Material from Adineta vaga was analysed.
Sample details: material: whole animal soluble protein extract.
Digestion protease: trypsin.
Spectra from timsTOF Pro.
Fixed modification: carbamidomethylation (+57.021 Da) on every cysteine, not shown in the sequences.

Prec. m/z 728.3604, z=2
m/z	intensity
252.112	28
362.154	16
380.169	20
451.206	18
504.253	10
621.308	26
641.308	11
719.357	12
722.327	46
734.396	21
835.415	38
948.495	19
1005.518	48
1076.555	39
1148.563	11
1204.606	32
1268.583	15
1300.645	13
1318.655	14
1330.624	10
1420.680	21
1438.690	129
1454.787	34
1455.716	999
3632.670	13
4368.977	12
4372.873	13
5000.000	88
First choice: HNQAGLLSMANSGR (secure)
Modifications: none | Monoisotopic mass: 1454.7048 Da | Precursor error: +1.0 ppm | Matched intensity: 80% | Bond coverage: 9 of 13 | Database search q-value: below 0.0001 | Measured neutral mass: 1454.706 Da | Residues whose order the peaks leave open: S8-M9, A10-G13
Annotation: b2 at 252.112, b3-H2O at 362.154, b3 at 380.169, b4 at 451.206, y5 at 504.253, b6 at 621.308, b13++ at 641.308, parent-H2O++ at 719.357, y7 at 722.327, b7 at 734.396, y8 at 835.415, y9 at 948.495, y10 at 1005.518, y11 at 1076.555, y12 at 1204.606, y13-H2O at 1300.645, y13 at 1318.655, parent at 1455.716